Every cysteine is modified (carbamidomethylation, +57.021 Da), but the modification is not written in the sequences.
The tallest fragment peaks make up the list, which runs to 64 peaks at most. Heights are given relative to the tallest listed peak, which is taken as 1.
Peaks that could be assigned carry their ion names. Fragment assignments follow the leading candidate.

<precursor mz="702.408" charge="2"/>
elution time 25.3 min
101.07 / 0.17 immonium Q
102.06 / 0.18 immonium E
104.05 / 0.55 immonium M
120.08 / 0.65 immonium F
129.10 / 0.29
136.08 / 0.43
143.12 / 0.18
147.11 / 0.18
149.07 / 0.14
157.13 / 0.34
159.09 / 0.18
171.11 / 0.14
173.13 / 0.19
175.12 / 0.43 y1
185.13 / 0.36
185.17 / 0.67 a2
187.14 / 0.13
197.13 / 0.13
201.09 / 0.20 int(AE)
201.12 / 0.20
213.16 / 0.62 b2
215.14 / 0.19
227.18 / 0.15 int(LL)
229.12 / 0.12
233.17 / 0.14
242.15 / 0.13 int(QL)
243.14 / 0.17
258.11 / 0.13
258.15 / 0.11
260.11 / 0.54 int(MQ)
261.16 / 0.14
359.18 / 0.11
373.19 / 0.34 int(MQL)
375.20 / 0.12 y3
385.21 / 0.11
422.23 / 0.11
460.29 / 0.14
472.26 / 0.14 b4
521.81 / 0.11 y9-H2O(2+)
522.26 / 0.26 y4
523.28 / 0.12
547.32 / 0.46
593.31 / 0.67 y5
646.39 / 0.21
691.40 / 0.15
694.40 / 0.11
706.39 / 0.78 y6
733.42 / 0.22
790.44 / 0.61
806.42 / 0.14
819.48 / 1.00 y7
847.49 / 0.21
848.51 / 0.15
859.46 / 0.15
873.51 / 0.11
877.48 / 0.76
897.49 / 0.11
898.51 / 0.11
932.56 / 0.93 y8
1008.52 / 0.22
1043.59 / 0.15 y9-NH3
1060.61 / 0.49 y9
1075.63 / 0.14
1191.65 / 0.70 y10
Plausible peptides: {"LVMQLLLAFAER": "very strong, 99%"}
Theoretical neutral mass: 1402.8006 Da
Share of listed intensity explained: 54%
Cleavages seen: 9 of 11
Protein match: Nucleoid occlusion factor SlmA (slmA, Q9KVD2)
Position in protein: 88-99
Taxon: Vibrio cholerae
Neutral mass: 1402.801 Da
Likely interfering peptide: IAAEMVDSM(+15.99)MMSGSVSAITR, 3+, precursor 701.65. Ions: b2 185.13, y4 460.29, y5 547.32, y6 646.39, y7 733.42, y8 790.44, y9 877.48, y10 1008.52

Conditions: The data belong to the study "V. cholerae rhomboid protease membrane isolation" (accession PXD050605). The sample is from Vibrio cholerae O1 biovar El Tor str. N16961. Recorded for this sample: strain: N16961; material: membrane fraction; fraction: gel band 10. The sample was digested using trypsin. The mass spectrometer used for acquisition was Orbitrap Fusion Lumos.